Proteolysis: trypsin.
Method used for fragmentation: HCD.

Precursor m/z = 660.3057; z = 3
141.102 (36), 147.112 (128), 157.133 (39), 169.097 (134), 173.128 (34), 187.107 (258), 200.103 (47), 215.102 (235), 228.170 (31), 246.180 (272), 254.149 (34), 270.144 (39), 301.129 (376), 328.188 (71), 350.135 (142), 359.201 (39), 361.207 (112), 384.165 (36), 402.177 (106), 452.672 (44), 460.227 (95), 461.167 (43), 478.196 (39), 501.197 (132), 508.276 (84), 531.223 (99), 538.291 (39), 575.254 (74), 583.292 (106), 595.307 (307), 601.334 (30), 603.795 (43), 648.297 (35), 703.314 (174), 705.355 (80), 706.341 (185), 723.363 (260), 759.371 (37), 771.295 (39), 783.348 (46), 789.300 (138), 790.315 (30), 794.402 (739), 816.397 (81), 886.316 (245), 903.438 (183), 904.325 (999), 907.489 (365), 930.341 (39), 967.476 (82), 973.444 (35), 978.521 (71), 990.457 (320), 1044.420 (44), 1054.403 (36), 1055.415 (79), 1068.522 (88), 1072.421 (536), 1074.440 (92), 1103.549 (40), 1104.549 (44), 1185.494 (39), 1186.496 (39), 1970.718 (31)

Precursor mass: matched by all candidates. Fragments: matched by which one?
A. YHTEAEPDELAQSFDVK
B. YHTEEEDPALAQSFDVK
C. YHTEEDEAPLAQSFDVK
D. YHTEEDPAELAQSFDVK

YHTEEEDPALAQSFDVK, candidate B.

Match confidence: confident, 99%
Annotation: 141.102 = int PA-CO, 147.112 = y1, 169.097 = int PA, 200.103 = int AQ, 228.170 = y2-H2O, 246.180 = y2, 301.129 = b2, 350.135 = int SFD, 361.207 = y3, 384.165 = b3-H2O, 402.177 = b3, 452.672 = b7++, 501.197 = b8++, 508.276 = y4, 531.223 = b4, 538.291 = y10++, 595.307 = y5, 705.355 = y6-H2O, 706.341 = y6-NH3, 723.363 = y6, 771.295 = b6-H2O, 789.300 = b6, 794.402 = y7, 886.316 = b7-H2O, 904.325 = b7, 907.489 = y8, 978.521 = y9, 1044.420 = a9, 1054.403 = b9-H2O, 1072.421 = b9, 1185.494 = b10, 1186.496 = b10 isotope
Likely interfering peptide: DVISSLQDNNGR/2 at m/z 659.32, with 215.102 = b2, 328.188 = b3, 460.227 = y4, 575.254 = y5, 703.314 = y6, 816.397 = y7, 990.457 = y9, 1103.549 = y10